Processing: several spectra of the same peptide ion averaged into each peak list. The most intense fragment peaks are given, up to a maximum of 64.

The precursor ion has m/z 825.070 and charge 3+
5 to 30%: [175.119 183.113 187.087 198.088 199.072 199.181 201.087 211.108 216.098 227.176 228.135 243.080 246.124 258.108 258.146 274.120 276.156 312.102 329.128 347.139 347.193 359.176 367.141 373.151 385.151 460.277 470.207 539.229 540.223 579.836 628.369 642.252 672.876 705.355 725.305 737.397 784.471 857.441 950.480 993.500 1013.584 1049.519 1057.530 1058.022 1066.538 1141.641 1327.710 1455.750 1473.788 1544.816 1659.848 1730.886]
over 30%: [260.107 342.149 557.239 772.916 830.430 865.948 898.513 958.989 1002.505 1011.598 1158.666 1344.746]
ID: Q(-17.03)VMQSWADAEWFLNRPALAEK (very high, 99%)
PTMs: cyclisation to pyroglutamate on Q1
Elemental formula: C113H165N29O32S
Backbone bonds with an ion: 17 of 20
From protein: Aconitate hydratase B (acnB, P36683)
Residues: 145-165
Species: Escherichia coli
Peaks accounted for:
y15^2: 865.95
y17^2: 1002.51
internal MQ: 260.11
b3: 342.15
y16^2: 958.99
y10: 1158.67
y14^2: 830.43
y13^2: 772.92
y9: 1011.60
y11: 1344.75
y8: 898.51
b5: 557.24
internal VMQ: 359.18
y6: 628.37
y11^2: 672.88
y3: 347.19
internal QS-H2O: 198.09
b5-H2O: 539.23
y18-NH3^2: 1058.02
b4: 470.21
y2: 276.16
internal SW: 274.12
internal QS: 216.10
y2-H2O: 258.15
internal LN: 228.14
y12: 1473.79
y12^2: 737.40
b6-H2O: 725.31
y7: 784.47
internal MQS: 347.14
a2: 183.11
internal SW-CO: 246.12
y14: 1659.85
y4: 460.28
y13: 1544.82
internal WAD: 373.15
internal MQS-H2O: 329.13
y17-H2O^2: 993.50
b5-H2O iso1: 540.22
y18^2: 1066.54
y10^2: 579.84
internal AE: 201.09
y15: 1730.89
y16-NH3^2: 950.48
internal ADA: 258.11
y18-H2O^2: 1057.53
y11-NH3: 1327.71
y15-NH3^2: 857.44
y10-NH3: 1141.64
b2: 211.11

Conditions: In terms of species, the sample is from Escherichia coli. Fragmentation method: HCD.